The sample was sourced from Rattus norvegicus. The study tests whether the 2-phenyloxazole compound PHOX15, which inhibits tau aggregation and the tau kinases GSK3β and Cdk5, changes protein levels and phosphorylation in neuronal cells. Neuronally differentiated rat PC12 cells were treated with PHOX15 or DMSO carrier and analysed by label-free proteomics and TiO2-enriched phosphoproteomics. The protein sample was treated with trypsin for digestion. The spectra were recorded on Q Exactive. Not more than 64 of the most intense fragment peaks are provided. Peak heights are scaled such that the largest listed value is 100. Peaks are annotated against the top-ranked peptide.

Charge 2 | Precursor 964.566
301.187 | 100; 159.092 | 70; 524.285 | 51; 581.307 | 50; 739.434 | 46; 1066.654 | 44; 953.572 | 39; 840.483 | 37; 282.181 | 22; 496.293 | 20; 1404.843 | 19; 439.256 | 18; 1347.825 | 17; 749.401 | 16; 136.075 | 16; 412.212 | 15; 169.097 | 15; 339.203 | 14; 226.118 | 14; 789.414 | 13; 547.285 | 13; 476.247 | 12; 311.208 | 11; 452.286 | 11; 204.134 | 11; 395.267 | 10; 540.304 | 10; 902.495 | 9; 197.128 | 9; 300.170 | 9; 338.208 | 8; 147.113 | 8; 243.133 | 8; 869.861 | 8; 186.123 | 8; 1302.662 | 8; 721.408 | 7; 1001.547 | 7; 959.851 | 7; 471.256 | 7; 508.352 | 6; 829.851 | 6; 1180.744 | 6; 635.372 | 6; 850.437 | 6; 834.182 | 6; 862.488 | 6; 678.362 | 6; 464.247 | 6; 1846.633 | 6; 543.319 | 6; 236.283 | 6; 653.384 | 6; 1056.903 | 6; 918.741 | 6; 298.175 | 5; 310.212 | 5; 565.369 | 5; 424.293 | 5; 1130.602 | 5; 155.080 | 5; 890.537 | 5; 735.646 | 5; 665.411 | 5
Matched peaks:
y1+	147.113
y2+	204.134
y3+	301.187
y5+	543.319
y7+	739.434
y8+	840.483
y9+	953.572
y10+	1066.654
y13+	1347.825
y14+	1404.843
b3+	338.208
b4+	524.285
b5+	581.307
b6+	678.362
b7+	749.401
b8+	862.488
y2-H2O+	186.123
y13-H2O++	665.411
a2+	197.128
a3+	310.212
a4+	496.293
a7+	721.408
internal GP	155.080
internal PA	169.097
internal GPA	226.118
internal LE	243.133
internal PAL	282.181
internal TPV	298.175
internal LW	300.170
internal GPAL	339.203
internal PALL	395.267
internal PVLE	439.256
internal PALLI	508.352
immonium W	159.092
Best match: [Gln->pyro-Glu]-QLLWGPALLITPVLEPGK
Probability correct: 0.99
Modifications: cyclisation to pyroglutamate on the N-terminus; Chemical formula: C94H150N20O23; Theoretical neutral mass: 1927.1183 Da; Bonds covered: 13 of 17; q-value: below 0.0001; Source protein: Lysosomal alpha-glucosidase (Gaa, Q6P7A9); Residues: 743-760; Observed mass: 1927.117 Da; Order not fixed by the main ion series: Q1-L3, P12-V13, L14-E15